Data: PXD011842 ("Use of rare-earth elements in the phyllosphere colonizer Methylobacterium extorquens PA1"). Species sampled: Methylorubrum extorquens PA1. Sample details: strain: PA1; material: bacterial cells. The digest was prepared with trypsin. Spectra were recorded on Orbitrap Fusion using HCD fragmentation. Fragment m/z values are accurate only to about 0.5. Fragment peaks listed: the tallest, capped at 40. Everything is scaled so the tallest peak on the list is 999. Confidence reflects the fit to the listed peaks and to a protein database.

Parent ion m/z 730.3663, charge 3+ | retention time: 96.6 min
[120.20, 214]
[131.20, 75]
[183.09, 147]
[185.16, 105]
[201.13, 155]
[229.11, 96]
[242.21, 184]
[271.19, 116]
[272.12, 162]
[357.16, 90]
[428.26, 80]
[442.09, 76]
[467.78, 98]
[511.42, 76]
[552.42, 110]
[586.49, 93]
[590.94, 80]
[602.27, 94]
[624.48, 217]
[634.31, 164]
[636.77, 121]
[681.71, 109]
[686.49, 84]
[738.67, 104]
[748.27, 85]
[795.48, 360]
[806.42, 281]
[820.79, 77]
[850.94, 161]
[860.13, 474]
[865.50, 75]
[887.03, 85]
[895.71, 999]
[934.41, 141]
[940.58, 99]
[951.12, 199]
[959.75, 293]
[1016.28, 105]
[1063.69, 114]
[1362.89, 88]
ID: (carb)-DLQAENLDALEKGFANLER
Conf.: 0.60
Other candidates: other 0.40
Observed mass: 2188.077 Da
Assigned peaks:
[120.20, 214] (F immonium)
[131.20, 75] (a1)
[183.09, 147] (?)
[185.16, 105] (?)
[201.13, 155] (?)
[229.11, 96] (?)
[242.21, 184] (?)
[271.19, 116] (?)
[272.12, 162] (b2)
[357.16, 90] (?)
[428.26, 80] (?)
[442.09, 76] (?)
[467.78, 98] (y8++)
[511.42, 76] (?)
[552.42, 110] (?)
[586.49, 93] (?)
[590.94, 80] (?)
[602.27, 94] (y5)
[624.48, 217] (y11++)
[634.31, 164] (?)
[636.77, 121] (?)
[681.71, 109] (y12++)
[686.49, 84] (?)
[738.67, 104] (y13++)
[748.27, 85] (?)
[795.48, 360] (y14++)
[806.42, 281] (y7)
[820.79, 77] (b15-H2O++)
[850.94, 161] (y15-H2O++)
[860.13, 474] (y15++)
[865.50, 75] (?)
[887.03, 85] (?)
[895.71, 999] (y16++)
[934.41, 141] (y8)
[940.58, 99] (?)
[951.12, 199] (?)
[959.75, 293] (y17++)
[1016.28, 105] (y18++)
[1063.69, 114] (y9)
[1362.89, 88] (y12)